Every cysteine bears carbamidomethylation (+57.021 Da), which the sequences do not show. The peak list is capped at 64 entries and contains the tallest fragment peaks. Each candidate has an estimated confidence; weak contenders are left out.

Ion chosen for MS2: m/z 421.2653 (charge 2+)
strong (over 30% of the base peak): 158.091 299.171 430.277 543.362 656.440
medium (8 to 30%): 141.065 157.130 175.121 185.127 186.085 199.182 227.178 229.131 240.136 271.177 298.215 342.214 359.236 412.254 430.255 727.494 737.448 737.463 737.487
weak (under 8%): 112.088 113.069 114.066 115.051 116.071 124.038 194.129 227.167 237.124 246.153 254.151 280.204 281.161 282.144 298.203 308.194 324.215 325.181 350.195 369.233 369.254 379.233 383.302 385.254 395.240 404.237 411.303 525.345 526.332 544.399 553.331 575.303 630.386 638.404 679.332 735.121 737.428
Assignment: NALAILAR
Posterior probability: 75%
Competing matches: NALIALAR [20%]
Two adjacent residues could be the other way round.
Neutral mass: 840.516 Da
Annotation for the first candidate:
- immonium R-NH3, 112.088
- a2, 158.091
- y1, 175.121
- int. AL, 185.127
- b2, 186.085
- y2-NH3, 229.131
- y2, 246.153
- a3, 271.177
- b3-H2O, 281.161
- b3-NH3, 282.144
- b3, 299.171
- y3-NH3, 342.214
- y3, 359.236
- parent-H2O 2+, 412.254
- y5-NH3, 526.332
- y5, 543.362
- y6, 656.440
- y7, 727.494

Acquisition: Sample details: organism: Mycobacterium bovis BCG; medium: Sauton medium; extract: SDS-PAGE gel band, in-gel trypsin digest. Cleaved with trypsin. Spectra from TripleTOF 5600.